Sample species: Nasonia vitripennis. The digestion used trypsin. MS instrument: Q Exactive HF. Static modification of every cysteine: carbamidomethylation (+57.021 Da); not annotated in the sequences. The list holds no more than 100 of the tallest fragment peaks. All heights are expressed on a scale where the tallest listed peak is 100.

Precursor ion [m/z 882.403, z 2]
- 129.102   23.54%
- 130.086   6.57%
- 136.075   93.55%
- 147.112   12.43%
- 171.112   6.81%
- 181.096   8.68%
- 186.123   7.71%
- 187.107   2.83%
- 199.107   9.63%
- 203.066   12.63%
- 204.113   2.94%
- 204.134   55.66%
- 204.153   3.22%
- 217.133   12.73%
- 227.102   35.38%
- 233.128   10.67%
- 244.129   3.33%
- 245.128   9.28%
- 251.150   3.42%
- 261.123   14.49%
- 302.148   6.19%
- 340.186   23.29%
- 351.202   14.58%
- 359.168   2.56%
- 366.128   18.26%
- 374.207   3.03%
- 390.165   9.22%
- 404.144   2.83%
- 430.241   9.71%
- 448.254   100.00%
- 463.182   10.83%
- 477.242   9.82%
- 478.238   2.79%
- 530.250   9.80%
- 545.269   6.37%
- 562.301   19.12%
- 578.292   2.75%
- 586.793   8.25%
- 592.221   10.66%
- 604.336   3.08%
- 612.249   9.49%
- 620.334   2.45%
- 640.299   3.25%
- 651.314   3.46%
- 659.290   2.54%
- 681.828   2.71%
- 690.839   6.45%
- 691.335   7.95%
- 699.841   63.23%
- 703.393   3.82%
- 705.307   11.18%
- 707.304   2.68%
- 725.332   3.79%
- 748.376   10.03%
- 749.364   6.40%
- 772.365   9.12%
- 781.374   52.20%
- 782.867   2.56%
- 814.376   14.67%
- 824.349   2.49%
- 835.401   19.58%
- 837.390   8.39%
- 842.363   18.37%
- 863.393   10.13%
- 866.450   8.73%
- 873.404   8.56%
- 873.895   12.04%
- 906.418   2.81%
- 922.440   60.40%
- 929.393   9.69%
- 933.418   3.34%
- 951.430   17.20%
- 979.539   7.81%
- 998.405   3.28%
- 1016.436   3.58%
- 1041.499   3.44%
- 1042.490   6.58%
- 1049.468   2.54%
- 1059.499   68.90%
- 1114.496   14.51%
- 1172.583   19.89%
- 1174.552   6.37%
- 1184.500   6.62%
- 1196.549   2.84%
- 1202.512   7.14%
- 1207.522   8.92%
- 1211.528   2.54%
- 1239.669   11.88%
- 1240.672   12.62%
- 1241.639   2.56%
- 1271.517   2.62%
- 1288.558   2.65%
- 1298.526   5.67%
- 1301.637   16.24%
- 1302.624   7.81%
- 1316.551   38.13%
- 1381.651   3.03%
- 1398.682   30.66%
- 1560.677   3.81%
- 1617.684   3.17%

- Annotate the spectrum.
  m/z 147.11: y1 +K
m/z 204.13: y2 +G
m/z 351.20: y3 +F
m/z 448.25: y4 +P
m/z 562.30: y5 +N
m/z 748.38: y6 +W
m/z 835.40: y7 +S
m/z 922.44: y8 +S
m/z 1059.50: y9 +H
m/z 530.25: y9^2+
m/z 1172.58: y10 +L
m/z 586.79: y10^2+
m/z 1301.64: y11 +E
m/z 651.31: y11^2+
m/z 1398.68: y12 +P
m/z 699.84: y12^2+
m/z 781.37: y13^2+ +Y
m/z 203.07: b2 +SD
m/z 366.13: b3 +Y
m/z 463.18: b4 +P
m/z 592.22: b5 +E
m/z 705.31: b6 +L
m/z 842.36: b7 +H
m/z 929.39: b8 +S
m/z 1016.44: b9 +S
m/z 1202.51: b10 +W
m/z 1316.55: b11 +N
m/z 707.30: b12^2+ +P
m/z 1560.68: b13 +F
m/z 1617.68: b14 +G
m/z 129.10: y1-H2O
m/z 130.09: y1-NH3
m/z 186.12: y2-H2O
m/z 187.11: y2-NH3
m/z 430.24: y4-H2O
m/z 545.27: y5-NH3
m/z 1041.50: y9-H2O
m/z 1381.65: y12-NH3
m/z 690.84: y12-H2O^2+
m/z 691.34: y12-NH3^2+
m/z 772.37: y13-H2O^2+
m/z 824.35: b7-H2O
m/z 998.41: b9-H2O
m/z 1184.50: b10-H2O
m/z 1298.53: b11-H2O
m/z 814.38: a7
m/z 1288.56: a11
m/z 873.40: precursor-H2O^2+
m/z 873.90: precursor-NH3^2+
m/z 199.11: int PE-CO
m/z 217.13: int PF-CO
m/z 227.10: int PE
m/z 233.13: int YP-CO
m/z 245.13: int PF
m/z 251.15: int LH
m/z 261.12: int YP
m/z 302.15: int PFG
m/z 340.19: int PEL
m/z 359.17: int NPF
m/z 390.17: int YPE
m/z 477.24: int PELH
m/z 136.08: immonium Y

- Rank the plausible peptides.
  1) SDYPELHSSWNPFGK (confidence 0.99)

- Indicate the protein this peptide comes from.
  Myofilin (100120906, A0A7M7H4W4), residues 53 to 67.

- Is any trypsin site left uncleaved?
  It has none.

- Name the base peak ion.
  m/z: 448.254 | Ion: y4 | Description: the last 4 residues (PFGK), charge 1+